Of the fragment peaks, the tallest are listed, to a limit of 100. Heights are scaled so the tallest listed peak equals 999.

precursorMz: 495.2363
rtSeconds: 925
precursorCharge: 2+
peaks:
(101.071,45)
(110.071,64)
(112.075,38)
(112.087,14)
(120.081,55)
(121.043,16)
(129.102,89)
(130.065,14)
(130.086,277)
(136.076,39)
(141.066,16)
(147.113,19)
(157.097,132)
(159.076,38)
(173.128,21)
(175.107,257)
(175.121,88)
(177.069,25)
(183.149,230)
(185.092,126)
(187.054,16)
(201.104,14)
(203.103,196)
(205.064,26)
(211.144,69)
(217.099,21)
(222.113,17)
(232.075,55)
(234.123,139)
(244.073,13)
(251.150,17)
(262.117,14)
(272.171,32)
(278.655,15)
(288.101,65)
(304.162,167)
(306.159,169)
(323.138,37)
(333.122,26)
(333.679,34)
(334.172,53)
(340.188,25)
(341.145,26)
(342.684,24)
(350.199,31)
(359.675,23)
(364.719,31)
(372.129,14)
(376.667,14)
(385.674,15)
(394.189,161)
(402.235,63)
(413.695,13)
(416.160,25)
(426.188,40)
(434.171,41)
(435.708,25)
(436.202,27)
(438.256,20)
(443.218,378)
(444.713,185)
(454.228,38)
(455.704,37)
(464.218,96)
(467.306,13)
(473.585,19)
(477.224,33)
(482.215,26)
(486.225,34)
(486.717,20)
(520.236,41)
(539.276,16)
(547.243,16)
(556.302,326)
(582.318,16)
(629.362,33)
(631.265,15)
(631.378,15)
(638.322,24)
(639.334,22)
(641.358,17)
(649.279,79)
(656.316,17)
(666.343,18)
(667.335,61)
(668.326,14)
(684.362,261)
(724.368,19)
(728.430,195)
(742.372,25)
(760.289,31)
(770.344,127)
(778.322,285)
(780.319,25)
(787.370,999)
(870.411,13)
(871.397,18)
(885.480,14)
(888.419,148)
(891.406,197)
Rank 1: TTCQLHMR
Confidence in the match: 99%
Calculated mass: 988.4583 Da | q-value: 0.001 | Protein match: 4Fe-4S ferredoxin iron-sulfur binding domain protein (Amuc_0984, B2UQS8) | Location: 86-93 | Observed mass: 988.458 Da | Cleavage: one end was not made by the enzyme | Stretches of unproven order: none
Labelled peaks: {"immonium Q": 101.071, "immonium H": 110.071, "immonium R-NH3": 112.087, "a2": 175.107, "y1": 175.121, "internal TC-CO": 177.069, "b2-H2O": 185.092, "internal TC-H2O": 187.054, "b2": 203.103, "internal TC": 205.064, "internal CQ": 232.075, "internal LH": 251.150, "y4^2": 278.655, "b3-H2O": 288.101, "y2": 306.159, "internal TCQ": 333.122, "y5-NH3^2": 334.172, "y5^2": 342.684, "y6-NH3^2": 385.674, "y6^2": 394.189, "b4-H2O": 416.160, "y3-NH3": 426.188, "b4": 434.171, "y7-H2O^2": 435.708, "y7-NH3^2": 436.202, "y3": 443.218, "y7^2": 444.713, "internal CQLH": 482.215, "y4-NH3": 539.276, "y4": 556.302, "y5-NH3": 667.335, "y5": 684.362, "y6-NH3": 770.344, "y6": 787.370, "y7-H2O": 870.411, "y7-NH3": 871.397, "y7": 888.419}

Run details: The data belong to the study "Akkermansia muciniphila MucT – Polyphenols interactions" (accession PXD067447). Species: Akkermansia muciniphila ATCC BAA-835. Digestion was done with trypsin. Peptides were fragmented with HCD and the spectra were recorded on Orbitrap Exploris 480.